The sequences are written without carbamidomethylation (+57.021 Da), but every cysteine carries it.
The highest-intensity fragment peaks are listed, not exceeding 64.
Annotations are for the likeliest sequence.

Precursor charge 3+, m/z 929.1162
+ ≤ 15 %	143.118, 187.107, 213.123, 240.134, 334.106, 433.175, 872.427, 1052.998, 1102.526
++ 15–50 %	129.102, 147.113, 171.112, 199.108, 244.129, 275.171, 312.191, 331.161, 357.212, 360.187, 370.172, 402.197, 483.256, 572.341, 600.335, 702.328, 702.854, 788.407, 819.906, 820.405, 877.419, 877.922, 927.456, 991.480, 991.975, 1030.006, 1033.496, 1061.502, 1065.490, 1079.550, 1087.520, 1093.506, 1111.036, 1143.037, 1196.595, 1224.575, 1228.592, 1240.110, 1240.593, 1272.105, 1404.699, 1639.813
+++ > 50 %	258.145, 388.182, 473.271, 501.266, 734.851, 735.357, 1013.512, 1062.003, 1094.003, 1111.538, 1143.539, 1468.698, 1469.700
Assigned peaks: 147.113 y1 +K, 275.171 y2 +Q, 872.427 y7, 1087.520 y9 +NT, 1224.575 y10 +H, 1468.698 y12 +PF, 734.851 y12^2, 819.906 y14^2 +GL, 877.419 y15^2 +D, 991.480 y17^2 +EV, 1093.506 y19^2 +GM[Oxidation], 1143.037 y20^2 +V, 244.129 b3 +SGV, 331.161 b4 +S, 388.182 b5 +G, 501.266 b6 +I, 600.335 b7 +V, 1061.502 b21^2, 129.102 y1-18, 258.145 y2-17, 1404.699 y12-64, 702.854 y12-64^2, 1111.036 y20-64^2, 370.172 b5-18, 483.256 b6-18, 1052.998 b21-17^2, 360.187 a5, 473.271 a6, 572.341 a7, 334.106 internal GM[Oxidation]E, 357.212 internal VSGI, 433.175 internal VGM[Oxidation]E, 735.357 y12^2 M+1, 820.405 y14^2 M+1, 877.922 y15^2 M+1, 991.975 y17^2 M+1, 1062.003 b21^2 M+1, 1094.003 y19^2 M+1, 1469.700 y12 M+1
Candidate peptides:
#1 SGVSGIVGM[Oxidation]EVDGLPFHNTHAEM[Oxidation]IQK, probability 0.99
Modifications: oxidation on M9 and oxidation on M23 | Calculated monoisotopic mass: 2784.3211 Da | Precursor error: +2.0 ppm | Cleavages seen: 15 of 25 | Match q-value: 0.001 | Order taken from the database: S1-V3, G8-M9, E10-V11, G13-L14, P15-F16, N18-T19, H20-A21, E22-I24

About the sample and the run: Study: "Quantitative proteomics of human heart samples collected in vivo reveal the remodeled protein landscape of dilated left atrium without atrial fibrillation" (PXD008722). Organism(s): Homo sapiens. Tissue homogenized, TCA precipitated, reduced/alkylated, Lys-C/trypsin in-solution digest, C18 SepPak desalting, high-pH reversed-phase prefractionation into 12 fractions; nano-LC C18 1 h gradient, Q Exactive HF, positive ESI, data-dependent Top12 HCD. Recorded for this sample: material: right atrium biopsy; clinical group: mitral valve regurgitation; fraction: 1. Proteins were cut into peptides with trypsin. Dissociation method: HCD.